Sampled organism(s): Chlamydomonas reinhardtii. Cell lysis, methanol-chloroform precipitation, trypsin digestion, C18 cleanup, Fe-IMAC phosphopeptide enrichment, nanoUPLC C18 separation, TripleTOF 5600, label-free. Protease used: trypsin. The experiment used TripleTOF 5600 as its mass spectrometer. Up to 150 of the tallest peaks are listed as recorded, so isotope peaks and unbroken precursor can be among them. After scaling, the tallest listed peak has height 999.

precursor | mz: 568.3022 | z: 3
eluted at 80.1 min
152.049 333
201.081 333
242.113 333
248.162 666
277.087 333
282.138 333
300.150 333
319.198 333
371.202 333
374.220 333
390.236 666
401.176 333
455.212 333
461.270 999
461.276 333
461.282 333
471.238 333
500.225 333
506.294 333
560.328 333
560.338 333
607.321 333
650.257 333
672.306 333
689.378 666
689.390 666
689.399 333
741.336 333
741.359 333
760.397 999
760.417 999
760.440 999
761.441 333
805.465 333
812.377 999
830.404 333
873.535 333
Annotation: 248.162 is y2+, 319.198 is y3+, 390.236 is y4+, 461.270 is y5+, 560.338 is y6+, 689.378 is y7+, 760.417 is y8+, 500.225 is b5+, 672.306 is b7+, 830.404 is b9+, 741.336 is b8-H2O+, 812.377 is b9-H2O+
Best match: AAEEVATSALAEVAAATK
Posterior probability: 0.99
Modified residues: none; Elemental formula: C72H123N19O28; Mass error: +3.7 ppm; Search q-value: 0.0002; Species: Chlamydomonas reinhardtii; Precursor neutral mass: 1701.885 Da; Order not shown by the fragments: A1-V5, A6-T7, S8-A9, T17-K18